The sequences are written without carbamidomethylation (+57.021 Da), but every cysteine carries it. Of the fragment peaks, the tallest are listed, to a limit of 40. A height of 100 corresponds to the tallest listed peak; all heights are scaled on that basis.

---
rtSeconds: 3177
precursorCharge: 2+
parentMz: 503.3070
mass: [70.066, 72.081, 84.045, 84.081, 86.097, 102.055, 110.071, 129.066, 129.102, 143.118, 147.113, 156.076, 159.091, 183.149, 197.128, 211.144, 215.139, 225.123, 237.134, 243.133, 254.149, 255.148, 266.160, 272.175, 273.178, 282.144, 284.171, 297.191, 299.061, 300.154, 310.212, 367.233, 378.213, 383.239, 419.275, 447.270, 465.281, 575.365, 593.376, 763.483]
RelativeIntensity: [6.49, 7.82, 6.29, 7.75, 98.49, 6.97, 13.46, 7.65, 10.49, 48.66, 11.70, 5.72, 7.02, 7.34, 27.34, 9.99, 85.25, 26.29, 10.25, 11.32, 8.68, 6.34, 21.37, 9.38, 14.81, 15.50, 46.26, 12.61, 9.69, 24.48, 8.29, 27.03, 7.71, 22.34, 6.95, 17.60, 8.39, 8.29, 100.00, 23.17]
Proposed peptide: EIGIPIVHK
Estimated confidence: 99%
Calculated mass: 1004.6019 Da
Mass error: -2.4 ppm
Bonds covered: 6 of 8
Residues whose order the peaks leave open: E1-I2, P5-I6
What each peak is: y1 = 147.113 | y2 = 284.171 | y3 = 383.239 | y5 = 593.376 | y5++ = 297.191 | y7 = 763.483 | b2 = 243.133 | b3 = 300.154 | y1-H2O = 129.102 | y2-H2O = 266.160 | b2-H2O = 225.123 | b3-H2O = 282.144 | a1 = 102.055 | a2 = 215.139 | internal IP-CO = 183.149 | internal IP = 211.144 | internal VH = 237.134 | internal PIV = 310.212 | internal PIVH = 447.270 | immonium P = 70.066 | immonium V = 72.081 | immonium E-H2O = 84.045 | immonium K-NH3 = 84.081 | immonium L/I = 86.097 | immonium H = 110.071

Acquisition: In terms of species, the sample is from Segatella baroniae B14. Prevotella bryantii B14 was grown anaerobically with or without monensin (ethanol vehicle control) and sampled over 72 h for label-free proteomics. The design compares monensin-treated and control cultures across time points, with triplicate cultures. Experimental condition: strain: B14; material: cells; medium: M2-B. Proteolytic enzyme: trypsin. Instrument = Q Exactive HF; fragmentation = HCD.